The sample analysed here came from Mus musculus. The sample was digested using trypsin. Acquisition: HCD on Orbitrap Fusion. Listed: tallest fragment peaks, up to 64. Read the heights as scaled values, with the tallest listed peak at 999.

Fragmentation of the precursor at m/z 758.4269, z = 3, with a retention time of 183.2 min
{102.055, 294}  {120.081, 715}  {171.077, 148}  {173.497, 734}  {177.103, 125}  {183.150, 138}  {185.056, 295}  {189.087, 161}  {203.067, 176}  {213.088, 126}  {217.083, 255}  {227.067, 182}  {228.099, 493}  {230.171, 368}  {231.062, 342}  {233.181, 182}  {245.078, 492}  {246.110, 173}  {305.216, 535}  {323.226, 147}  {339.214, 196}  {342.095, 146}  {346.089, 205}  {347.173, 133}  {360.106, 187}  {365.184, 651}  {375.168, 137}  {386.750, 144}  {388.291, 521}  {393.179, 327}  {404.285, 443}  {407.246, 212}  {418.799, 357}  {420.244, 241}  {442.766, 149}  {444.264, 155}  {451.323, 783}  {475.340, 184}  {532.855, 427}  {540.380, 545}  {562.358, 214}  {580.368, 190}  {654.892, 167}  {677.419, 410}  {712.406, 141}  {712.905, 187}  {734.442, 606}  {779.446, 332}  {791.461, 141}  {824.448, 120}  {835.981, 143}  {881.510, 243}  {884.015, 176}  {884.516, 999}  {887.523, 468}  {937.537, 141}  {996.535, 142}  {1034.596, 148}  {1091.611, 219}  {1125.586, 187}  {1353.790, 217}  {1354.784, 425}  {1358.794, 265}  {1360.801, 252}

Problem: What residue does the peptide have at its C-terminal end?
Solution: That is lysine (K).

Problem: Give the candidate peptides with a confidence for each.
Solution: STGFIPIK[TMTpro]EDFGPEK[TMTpro] (prob. 99%)

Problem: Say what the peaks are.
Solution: y1 at 451.32, y2 at 580.37, y3 at 677.42, y3++ at 339.21, y4 at 734.44, y5 at 881.51, y6 at 996.54, y7 at 1125.59, y8++ at 779.45, y9++ at 835.98, y10++ at 884.52, b2 at 189.09, b3 at 246.11, b4 at 393.18, y2-H2O at 562.36, y13-NH3++ at 1034.60, b2-H2O at 171.08, b3-H2O at 228.10, b4-H2O at 375.17, a4 at 365.18, internal K[TMTpro]EDF at 824.45, internal PIK[TMTpro]ED at 887.52, E immonium at 102.06, F immonium at 120.08, whole tag at 305.22

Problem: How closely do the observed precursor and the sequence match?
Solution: Calculated m/z: 758.4273; error: -0.5 ppm.

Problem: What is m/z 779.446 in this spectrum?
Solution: The identity of the m/z 779.446 peak is y8++: the last 8 residues (KEDFGPEK), charge 2+.

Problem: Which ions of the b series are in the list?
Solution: b2, b3 and b4.